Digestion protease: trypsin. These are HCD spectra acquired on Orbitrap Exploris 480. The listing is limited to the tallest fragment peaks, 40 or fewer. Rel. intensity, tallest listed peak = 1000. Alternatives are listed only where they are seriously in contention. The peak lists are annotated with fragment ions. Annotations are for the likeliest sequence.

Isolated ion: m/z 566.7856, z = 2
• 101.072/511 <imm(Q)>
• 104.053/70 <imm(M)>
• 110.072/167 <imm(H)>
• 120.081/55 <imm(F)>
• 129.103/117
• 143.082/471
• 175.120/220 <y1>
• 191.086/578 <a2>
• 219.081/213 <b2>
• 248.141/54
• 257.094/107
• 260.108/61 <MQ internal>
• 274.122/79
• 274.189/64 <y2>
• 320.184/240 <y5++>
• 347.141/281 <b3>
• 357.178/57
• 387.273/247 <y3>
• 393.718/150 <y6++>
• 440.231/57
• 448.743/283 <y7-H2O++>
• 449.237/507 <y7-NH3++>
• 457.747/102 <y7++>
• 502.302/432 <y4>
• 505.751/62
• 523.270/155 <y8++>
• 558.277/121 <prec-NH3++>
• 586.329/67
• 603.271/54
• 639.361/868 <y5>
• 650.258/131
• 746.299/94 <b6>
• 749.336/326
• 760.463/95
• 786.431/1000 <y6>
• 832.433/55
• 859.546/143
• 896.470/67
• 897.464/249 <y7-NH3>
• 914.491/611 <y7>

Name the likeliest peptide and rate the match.
SMQFHDIVR
Confidence in the match: secure